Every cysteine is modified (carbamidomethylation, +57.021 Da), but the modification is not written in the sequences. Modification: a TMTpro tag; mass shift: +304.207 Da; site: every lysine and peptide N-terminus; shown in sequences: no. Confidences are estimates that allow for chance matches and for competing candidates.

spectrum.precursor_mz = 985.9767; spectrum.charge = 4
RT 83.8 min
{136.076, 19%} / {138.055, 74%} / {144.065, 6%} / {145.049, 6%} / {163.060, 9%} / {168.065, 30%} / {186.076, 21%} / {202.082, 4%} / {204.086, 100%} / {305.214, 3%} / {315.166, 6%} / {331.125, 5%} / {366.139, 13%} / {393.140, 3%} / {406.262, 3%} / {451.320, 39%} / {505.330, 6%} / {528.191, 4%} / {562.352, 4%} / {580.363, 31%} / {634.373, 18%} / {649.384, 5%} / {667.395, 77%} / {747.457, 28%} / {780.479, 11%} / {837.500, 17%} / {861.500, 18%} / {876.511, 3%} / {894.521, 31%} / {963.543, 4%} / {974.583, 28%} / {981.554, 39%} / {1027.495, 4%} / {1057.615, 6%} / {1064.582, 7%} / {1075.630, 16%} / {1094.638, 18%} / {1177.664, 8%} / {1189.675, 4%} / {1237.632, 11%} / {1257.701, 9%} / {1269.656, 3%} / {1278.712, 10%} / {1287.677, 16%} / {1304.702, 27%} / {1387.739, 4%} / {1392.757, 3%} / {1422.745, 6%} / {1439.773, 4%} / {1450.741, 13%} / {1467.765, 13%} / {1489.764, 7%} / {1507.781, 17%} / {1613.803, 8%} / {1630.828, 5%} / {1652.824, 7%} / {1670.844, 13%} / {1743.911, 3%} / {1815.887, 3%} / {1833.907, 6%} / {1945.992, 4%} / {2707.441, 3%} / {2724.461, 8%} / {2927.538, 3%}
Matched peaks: 204.086 is ox HexNAc, 667.395 is y3, 138.055 is ox HexNAc fragment, 451.320 is y1, 981.554 is y7, 894.521 is y6, 580.363 is y2, 168.065 is ox HexNAc-2H2O, 747.457 is b4, 974.583 is b6, 1304.702 is b9, 186.076 is ox HexNAc-H2O, 136.076 is immonium Y, 634.373 is b3, 861.500 is b5, 1094.638 is y8, 837.500 is y5, 1075.630 is b7, 1287.677 is b9-17, 1450.741 is b10-17, 366.139 is ox HexHexNAc, 1467.765 is b10, 780.479 is y4, 1257.701 is y9, 1613.803 is b11-17, 2724.461 is Y0, 315.166 is internal-LSGG, 505.330 is b2, 144.065 is ox HexNAc fragment, 1057.615 is b7-18, 1630.828 is b11, 331.125 is internal-TND, 649.384 is y3-18, 528.191 is ox Hex2HexNAc, 562.352 is y2-18, 1439.773 is a10, 202.082 is internal-SGG, 963.543 is y7-18, 1189.675 is b8, 393.140 is internal-NDY, 1743.911 is b12, 876.511 is y6-18, 2927.538 is Y1, 305.214 is whole tag, 406.262 is b1
Potential peptides:
- TVEIN[Glycan:HexNAc2Hex5]LTNDYYLSGGLSEK (probable)
Calculated monoisotopic mass: 3939.8743 Da; Mass error: +0.9 ppm; Bonds covered: 18 of 18; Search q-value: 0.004; From protein: Receptor-type tyrosine-protein phosphatase zeta (Ptprz1, Q62656); Protein positions: 101-119; Taxon: Rattus norvegicus; Measured neutral mass: 3939.878 Da; Residues the ladder does not order: none

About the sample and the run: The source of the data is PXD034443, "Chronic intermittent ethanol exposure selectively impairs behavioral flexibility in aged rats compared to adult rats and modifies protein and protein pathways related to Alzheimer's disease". Material from Rattus norvegicus was analysed. The sample: material: hippocampus; time: aged (70 weeks old at start); tmt mix: ethanol gavage and water gavage rats; fraction: 24. Digestion: trypsin. The instrument used was Q Exactive HF.